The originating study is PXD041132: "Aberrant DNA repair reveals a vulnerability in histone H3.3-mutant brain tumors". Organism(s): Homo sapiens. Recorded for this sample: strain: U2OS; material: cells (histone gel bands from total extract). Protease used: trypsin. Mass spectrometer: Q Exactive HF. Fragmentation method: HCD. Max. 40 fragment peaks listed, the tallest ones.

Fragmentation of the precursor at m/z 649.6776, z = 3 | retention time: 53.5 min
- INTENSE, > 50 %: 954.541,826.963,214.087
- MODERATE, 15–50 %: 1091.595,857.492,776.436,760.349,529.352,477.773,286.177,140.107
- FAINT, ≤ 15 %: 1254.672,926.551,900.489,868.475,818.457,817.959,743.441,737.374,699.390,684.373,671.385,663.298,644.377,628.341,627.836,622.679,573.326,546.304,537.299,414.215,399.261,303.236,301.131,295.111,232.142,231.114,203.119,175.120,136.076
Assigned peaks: y8 (954.541); y13^2 (826.963); y8^2 (477.773); y12^2 (776.436); y9 (1091.595); y4 (529.352); y7 (857.492); internal-TK[Propionyl] (286.177); b2 (295.111); y9^2 (546.304); internal-TK[Propionyl]I (399.261); y5 (644.377); y10 (1254.672); y11^2 (684.373); y10^2 isotope (628.341); y6 (743.441); internal-YH (301.131); immonium Y (136.076); y9-18^2 (537.299); b2-64 (231.114); y1 (175.120); internal-IYH (414.215); y10^2 (627.836); y13-17^2 (818.457); y14^2 (900.489); y13-18^2 (817.959); y2 (232.142)
Likeliest peptide: FM[Oxidation]TK[Propionyl]IYHPNVDK[Propionyl]LGR - fairly confident
Modifications: oxidation on M2, propionylation on K4 and propionylation on K12
Chemical formula: C89H139N23O24S
Monoisotopic mass: 1946.0084 Da
Share of listed intensity explained: 68%
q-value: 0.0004
Organism: Homo sapiens
Residues the ladder does not order: K12-L13